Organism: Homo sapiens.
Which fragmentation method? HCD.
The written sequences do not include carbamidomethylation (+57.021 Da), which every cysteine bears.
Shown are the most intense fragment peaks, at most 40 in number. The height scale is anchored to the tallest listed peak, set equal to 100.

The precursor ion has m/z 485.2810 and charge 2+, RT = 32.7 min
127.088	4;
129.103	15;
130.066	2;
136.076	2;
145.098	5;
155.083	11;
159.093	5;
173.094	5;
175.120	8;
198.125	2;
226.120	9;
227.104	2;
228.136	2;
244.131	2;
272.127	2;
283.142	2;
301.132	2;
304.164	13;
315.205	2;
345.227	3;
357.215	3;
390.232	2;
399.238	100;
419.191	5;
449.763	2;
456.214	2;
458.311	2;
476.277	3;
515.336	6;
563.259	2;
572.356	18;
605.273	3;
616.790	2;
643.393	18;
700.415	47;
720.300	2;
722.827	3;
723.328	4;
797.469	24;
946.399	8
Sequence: ATPGAGGLAVR
Posterior probability: 99%
Other possibilities: none close
Share of listed intensity explained: 75%; Cleavages seen: 9 of 10; Species: Homo sapiens; Precursor neutral mass: 968.547 Da; Order taken from the database: A9-V10
Assignments: 399.238 y9(2+); 700.415 y8; 797.469 y9; 572.356 y6; 643.393 y7; 155.083 b2-H2O; 226.120 internal-PGA; 175.120 y1; 515.336 y5; 145.098 a2; 173.094 b2; 345.227 y3; 476.277 prec-H2O(2+); 458.311 y4; 228.136 internal-GGL; 283.142 internal-PGAG; 449.763 y10(2+)